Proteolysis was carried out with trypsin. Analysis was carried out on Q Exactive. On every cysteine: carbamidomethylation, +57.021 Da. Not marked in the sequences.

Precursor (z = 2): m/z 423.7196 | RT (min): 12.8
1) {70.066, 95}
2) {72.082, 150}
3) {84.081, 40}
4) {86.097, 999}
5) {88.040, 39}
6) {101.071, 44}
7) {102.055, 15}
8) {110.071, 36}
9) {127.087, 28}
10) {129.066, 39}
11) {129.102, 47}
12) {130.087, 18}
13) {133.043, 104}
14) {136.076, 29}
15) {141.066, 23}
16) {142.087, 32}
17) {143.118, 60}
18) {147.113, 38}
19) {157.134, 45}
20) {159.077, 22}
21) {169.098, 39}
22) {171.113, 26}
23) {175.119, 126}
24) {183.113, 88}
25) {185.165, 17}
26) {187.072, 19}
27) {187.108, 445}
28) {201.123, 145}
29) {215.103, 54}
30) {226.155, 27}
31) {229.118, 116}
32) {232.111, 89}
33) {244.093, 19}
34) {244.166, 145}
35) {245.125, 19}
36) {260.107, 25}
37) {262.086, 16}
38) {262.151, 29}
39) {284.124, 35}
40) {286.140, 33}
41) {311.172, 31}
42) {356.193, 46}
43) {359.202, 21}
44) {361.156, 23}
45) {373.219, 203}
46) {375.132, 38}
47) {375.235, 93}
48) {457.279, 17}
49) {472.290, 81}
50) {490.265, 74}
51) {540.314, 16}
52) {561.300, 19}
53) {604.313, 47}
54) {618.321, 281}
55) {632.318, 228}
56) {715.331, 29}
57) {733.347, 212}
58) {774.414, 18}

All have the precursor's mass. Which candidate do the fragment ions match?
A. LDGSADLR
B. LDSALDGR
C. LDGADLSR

LDGADLSR, option C.

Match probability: 99%
Fragment matches:
175.119 y1+
262.151 y2+
375.235 y3+
490.265 y4+
561.300 y5+
618.321 y6+
733.347 y7+
229.118 b2+
286.140 b3+
245.125 y2-NH3+
715.331 y7-H2O+
201.123 a2+
101.071 GA-CO internal
129.066 GA internal
159.077 AD-CO internal
187.072 AD internal
244.093 DGA internal
86.097 immonium L/I
88.040 immonium D
Looks chimeric with: DVCVPTR [z=2] - b2+ 215.103, y3+ 373.219, b3+ 375.132, y4+ 472.290, y5+ 632.318